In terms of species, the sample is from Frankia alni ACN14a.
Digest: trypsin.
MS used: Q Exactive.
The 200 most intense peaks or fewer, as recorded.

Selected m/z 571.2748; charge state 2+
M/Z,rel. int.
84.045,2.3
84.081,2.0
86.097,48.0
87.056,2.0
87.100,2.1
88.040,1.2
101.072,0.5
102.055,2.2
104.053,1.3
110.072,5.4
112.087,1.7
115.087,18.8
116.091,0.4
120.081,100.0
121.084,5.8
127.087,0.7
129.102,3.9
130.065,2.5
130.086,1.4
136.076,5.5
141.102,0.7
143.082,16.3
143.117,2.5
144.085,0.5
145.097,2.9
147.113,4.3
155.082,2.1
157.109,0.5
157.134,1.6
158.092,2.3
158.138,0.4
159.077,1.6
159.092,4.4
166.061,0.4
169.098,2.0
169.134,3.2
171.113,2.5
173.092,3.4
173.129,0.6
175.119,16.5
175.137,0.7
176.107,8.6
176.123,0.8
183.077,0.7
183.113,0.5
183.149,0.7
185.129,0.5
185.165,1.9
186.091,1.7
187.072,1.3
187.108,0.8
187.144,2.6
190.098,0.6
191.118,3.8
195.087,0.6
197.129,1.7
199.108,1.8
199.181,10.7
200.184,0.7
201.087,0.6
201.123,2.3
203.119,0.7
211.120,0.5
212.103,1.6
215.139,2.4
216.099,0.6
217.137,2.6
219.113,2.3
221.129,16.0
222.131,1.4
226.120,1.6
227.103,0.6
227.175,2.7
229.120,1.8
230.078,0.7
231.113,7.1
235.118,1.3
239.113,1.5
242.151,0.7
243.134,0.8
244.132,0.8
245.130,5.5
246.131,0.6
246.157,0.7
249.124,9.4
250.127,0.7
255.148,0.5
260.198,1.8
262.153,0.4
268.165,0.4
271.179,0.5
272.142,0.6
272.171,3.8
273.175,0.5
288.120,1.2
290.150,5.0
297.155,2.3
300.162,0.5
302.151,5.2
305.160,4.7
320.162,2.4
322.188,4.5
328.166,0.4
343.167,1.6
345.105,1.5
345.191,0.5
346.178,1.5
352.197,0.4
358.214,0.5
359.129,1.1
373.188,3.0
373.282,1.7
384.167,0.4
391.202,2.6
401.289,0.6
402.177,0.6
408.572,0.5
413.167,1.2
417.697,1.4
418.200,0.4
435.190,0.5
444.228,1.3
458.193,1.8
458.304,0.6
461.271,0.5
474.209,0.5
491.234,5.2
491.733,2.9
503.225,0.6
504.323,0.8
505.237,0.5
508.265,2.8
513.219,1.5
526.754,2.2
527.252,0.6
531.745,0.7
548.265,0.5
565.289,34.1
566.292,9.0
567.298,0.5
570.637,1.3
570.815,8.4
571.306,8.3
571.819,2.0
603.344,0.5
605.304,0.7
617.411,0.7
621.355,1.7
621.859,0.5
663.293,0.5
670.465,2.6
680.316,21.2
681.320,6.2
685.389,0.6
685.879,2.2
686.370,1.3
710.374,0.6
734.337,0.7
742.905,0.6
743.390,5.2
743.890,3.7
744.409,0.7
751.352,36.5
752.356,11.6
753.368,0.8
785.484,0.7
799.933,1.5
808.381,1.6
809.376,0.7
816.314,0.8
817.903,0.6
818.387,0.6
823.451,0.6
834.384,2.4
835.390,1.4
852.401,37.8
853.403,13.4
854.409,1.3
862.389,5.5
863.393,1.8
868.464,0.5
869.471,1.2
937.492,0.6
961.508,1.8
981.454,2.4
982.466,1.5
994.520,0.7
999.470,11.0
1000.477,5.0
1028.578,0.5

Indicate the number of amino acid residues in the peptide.
Length: 10 residues.

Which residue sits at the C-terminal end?
The residue is arginine (R).

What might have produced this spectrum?
AAFTADGWFR
P(correct): 0.99

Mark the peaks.
- 120.081: imm(F)
- 852.401: y7
- 751.352: y6
- 565.289: y4
- 680.316: y5
- 115.087: a2
- 175.119: y1
- 143.082: b2
- 221.129: int. FT-CO
- 853.403: y7 iso1
- 752.356: y6 iso1
- 999.470: y8
- 249.124: int. FT
- 566.292: y4 iso1
- 231.113: int. FT-H2O
- 681.320: y5 iso1
- 121.084: imm(F) iso1
- 302.151: int. AFT-H2O
- 1000.477: y8 iso1
- 290.150: b3
- 305.160: y2-NH3
- 322.188: y2
- 159.092: imm(W)
- 191.118: int. AF-CO
- 173.092: int. TA
- 373.188: b4-H2O
- 145.097: int. TA-CO
- 508.265: y3
- 391.202: b4
- 981.454: y8-H2O
- 834.384: y7-H2O
- 320.162: int. AFT
- 158.092: y1-NH3
- 219.113: int. AF
- 526.754: y9-H2O++
- 155.082: int. TA-H2O
- 112.087: imm(R-NH3)
- 159.077: int. AD-CO
- 982.466: y8-H2O iso1
- 835.390: y7-H2O iso1
- 222.131: int. FT-CO iso1
- 417.697: y7-H2O++
- 444.228: b5-H2O
- 187.072: int. AD
- 854.409: y7 iso2
- 288.120: int. TAD
- 88.040: imm(D)
- 176.123: y1 iso1
- 250.127: int. FT iso1
- 272.142: b3-H2O
- 527.252: y9-H2O++ iso1
- 144.085: b2 iso1
- 567.298: y4 iso2
- 157.109: y1-H2O
- 663.293: y5-NH3
- 435.190: int. FTAD
- 548.265: y4-NH3
- 418.200: y7-H2O++ iso1
- 262.153: a3
- 116.091: a2 iso1

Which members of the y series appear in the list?
y1, y2, y3, y4, y5, y6, y7 and y8.